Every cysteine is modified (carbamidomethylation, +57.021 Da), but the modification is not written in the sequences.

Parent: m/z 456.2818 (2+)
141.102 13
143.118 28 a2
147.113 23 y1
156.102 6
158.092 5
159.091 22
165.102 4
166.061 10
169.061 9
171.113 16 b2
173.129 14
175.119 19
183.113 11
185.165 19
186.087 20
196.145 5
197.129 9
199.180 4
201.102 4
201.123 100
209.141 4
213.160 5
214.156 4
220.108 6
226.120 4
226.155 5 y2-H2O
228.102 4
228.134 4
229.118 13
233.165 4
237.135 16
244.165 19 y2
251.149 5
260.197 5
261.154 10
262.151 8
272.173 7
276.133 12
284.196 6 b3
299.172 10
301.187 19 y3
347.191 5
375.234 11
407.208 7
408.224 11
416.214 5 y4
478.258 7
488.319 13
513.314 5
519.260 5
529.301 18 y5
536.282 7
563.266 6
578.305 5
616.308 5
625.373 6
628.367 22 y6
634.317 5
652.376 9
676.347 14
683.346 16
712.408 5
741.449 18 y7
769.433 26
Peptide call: GLLVLDGPK (confidence 99%)
PTMs: none
Elemental formula: C42H74N10O12
Calculated monoisotopic mass: 910.5488 Da
Precursor error: +0.3 ppm
Explained intensity: 24%
Cleavages seen: 7 of 8
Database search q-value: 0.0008
Taxon: Rattus norvegicus
Precursor neutral mass: 910.549 Da
Order not fixed by the main ion series: G1-L2
Probable second peptide in the scan: LGQLWGSHLISR, charge 3, m/z 456.26; its peaks: 175.119 y1 | 262.151 y2 | 299.172 b3 | 375.234 y3 | 488.319 y4 | 625.373 y5 | 712.408 y6 | 769.433 y7

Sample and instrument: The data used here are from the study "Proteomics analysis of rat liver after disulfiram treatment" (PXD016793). This sample is of Rattus norvegicus origin. Experimental condition: strain: Sprague-Dawley; material: liver; treatment: disulfiram; dose: 100 mg/kg body weight; medium: standard diet; time: 12 weeks. The sample was digested using trypsin. How were the spectra acquired? On Q Exactive, using HCD.